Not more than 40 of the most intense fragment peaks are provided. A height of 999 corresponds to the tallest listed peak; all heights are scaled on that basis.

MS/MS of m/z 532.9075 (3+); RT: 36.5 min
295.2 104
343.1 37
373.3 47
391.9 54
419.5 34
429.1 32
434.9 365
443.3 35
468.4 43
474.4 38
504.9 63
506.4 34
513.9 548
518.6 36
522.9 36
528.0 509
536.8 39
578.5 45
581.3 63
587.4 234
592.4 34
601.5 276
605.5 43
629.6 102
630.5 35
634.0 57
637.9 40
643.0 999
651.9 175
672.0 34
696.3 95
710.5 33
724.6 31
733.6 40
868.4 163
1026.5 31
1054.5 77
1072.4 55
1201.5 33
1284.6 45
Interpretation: RTDAHDD(cam)WFTYL (70%) or RTDAHD(cam)DWFTYL (10%) or RTDAH(cam)DDWFTYL (5%)
Annotated peaks, taking the likeliest candidate: 295.2 y_2 | 373.3 b_3 | 434.9 b_7^2 | 528.0 b_8^2 | 581.3 b_5 | 592.4 b_9-H2O^2 | 601.5 b_9^2 | 643.0 b_10-H2O^2 | 651.9 b_10^2 | 696.3 b_6 | 733.6 b_11^2 | 868.4 b_7 | 1054.5 b_8 | 1201.5 b_9 | 1284.6 b_10-H2O

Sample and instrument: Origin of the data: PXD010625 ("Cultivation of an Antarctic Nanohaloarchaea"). The study cultivates the Antarctic nanohaloarchaeon Candidatus Nanohaloarchaeum antarcticus and shows it depends on the haloarchaeal host Halorubrum lacusprofundi. Proteomics of an enrichment co-culture rich in the nanohaloarchaeon assessed its metabolic pathways and the very large SPEARE protein. Protein from one culture was separated by gel electrophoresis into molecular-weight slices, and each slice was analysed. Sample conditions: run type: fraction series; organism: Candidatus Nanohaloarchaeum antarcticus with Halorubrum lacusprofundi (enrichment co-culture); material: cells (whole cell protein extract); extract: SDS-PAGE gel slice, in-gel trypsin digest; fraction: gel slice below 52 kDa. The proteins had been digested by trypsin. Measured on Orbitrap Fusion Lumos. Fragment m/z values are accurate only to about 0.5.